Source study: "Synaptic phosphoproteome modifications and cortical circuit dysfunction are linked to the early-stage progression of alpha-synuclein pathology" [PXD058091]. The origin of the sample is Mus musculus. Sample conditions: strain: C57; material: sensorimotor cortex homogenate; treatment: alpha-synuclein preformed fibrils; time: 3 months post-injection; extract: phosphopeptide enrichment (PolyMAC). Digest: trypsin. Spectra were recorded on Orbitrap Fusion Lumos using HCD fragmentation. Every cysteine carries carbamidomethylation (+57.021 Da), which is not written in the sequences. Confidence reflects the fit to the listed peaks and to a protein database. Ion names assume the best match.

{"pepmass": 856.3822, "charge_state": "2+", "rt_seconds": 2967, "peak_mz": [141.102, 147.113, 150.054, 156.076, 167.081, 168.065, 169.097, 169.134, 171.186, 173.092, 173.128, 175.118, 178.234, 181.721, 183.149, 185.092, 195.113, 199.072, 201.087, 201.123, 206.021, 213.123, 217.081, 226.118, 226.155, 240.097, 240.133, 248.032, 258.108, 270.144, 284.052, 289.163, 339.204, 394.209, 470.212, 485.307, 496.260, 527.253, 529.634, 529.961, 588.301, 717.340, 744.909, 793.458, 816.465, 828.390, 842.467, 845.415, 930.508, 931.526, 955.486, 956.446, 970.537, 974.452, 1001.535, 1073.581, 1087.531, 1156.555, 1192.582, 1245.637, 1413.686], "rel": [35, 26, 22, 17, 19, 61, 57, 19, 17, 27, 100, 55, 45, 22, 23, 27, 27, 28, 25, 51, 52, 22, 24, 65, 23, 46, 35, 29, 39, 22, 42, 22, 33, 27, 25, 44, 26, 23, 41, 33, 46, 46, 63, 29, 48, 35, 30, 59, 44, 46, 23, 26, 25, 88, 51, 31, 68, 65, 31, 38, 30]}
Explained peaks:
* 175.118 = y(1) +R
* 289.163 = y(2) +N
* 588.301 = y(5) +EGL
* 717.340 = y(6) +E
* 845.415 = y(7) +Q
* 974.452 = y(8) +E
* 1087.531 = y(9) +I
* 201.123 = b(2) +SI
* 828.390 = y(7)-NH3
* 956.446 = y(8)-H2O
* 1156.555 = y(10)-H3PO4
* 1413.686 = y(12)-H3PO4
* 527.253 = b(5)-H3PO4
* 173.128 = a(2)
ID: SIEQS[Phospho]IEQEEGLNR
Confidence: near certain, 99%
Mass error: +2.1 ppm
Matched intensity: 31%
Backbone bonds with an ion: 8 of 13
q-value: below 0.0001
Organism: Mus musculus